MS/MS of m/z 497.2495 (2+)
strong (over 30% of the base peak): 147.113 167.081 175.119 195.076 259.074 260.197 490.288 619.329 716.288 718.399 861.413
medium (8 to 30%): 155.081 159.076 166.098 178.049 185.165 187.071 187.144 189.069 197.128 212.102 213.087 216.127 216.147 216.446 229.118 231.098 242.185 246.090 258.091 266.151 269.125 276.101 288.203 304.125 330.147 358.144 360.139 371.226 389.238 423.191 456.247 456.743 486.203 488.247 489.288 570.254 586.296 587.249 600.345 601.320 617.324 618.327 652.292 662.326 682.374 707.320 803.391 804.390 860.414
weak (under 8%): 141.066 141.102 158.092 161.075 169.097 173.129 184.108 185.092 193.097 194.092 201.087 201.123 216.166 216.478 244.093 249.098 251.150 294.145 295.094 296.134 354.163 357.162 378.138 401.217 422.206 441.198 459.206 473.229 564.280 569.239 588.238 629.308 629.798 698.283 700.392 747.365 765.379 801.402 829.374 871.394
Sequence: QM(ox)VETELK
Confidence: 0.99
Chemical formula: C41H72N10O16S; From protein: 14-3-3 protein epsilon (YWHAE, P62261); Protein positions: 87-94; Measured neutral mass: 992.484 Da; Residues whose order the peaks leave open: Q1-M2
Peak annotations: 147.113 y1 | 212.102 b2-CH4SO | 242.185 y2-H2O | 258.091 b2-H2O | 259.074 b2-NH3 | 260.197 y2 | 276.101 b2 | 357.162 b3-H2O | 358.144 b3-NH3 | 360.139 internal ETE | 371.226 y3-H2O | 389.238 y3 | 459.206 internal VETE | 486.203 b4-H2O | 488.247 parent-H2O^2 | 490.288 y4 | 587.249 b5-H2O | 588.238 b5-NH3 | 601.320 y5-H2O | 619.329 y5 | 700.392 y6-H2O | 716.288 b6-H2O | 718.399 y6 | 829.374 b7-H2O
Further peaks fit a co-eluting peptide: MGGEEAEIR/2 at m/z 496.23, with 175.119 y1 | 189.069 b2 | 246.090 b3 | 288.203 y2 | 617.324 y5 | 803.391 y7 | 860.414 y8

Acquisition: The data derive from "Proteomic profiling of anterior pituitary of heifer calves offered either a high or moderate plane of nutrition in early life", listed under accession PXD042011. The sample was prepared from Bos taurus. Conditions of this sample: material: anterior pituitary; time: 21 weeks of age. Digestion was done with trypsin. Instrument = Q Exactive HF; fragmentation = HCD.